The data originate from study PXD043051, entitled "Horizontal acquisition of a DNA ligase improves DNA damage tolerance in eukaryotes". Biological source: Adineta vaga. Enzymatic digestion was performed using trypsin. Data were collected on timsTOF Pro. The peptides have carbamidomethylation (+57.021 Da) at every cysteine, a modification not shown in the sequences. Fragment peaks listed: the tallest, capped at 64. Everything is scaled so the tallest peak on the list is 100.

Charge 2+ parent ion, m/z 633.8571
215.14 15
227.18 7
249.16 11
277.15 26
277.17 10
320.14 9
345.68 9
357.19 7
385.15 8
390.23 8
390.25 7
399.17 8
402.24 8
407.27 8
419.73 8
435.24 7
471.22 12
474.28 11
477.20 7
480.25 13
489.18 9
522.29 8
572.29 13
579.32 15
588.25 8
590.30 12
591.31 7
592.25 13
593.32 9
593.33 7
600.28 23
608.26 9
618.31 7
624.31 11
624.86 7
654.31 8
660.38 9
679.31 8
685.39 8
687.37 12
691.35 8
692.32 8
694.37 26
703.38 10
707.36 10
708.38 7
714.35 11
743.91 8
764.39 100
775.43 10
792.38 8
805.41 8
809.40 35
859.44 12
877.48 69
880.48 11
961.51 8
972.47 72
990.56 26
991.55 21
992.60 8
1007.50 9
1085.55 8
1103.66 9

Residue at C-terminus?
Lysine, K.

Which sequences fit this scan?
- YLLLGQGDFIK (confidence 99%)

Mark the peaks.
y3: 407.27
y4: 522.29
y5: 579.32
y6: 707.36
y7: 764.39
y8: 877.48
y9: 990.56
y10: 1103.66
b2: 277.15
b3: 390.23
y6-NH3 2+: 345.68
a2: 249.16
parent-H2O 2+: 624.86

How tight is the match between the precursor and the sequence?
The theoretical m/z is 633.8583, which gives an error of -1.8 ppm.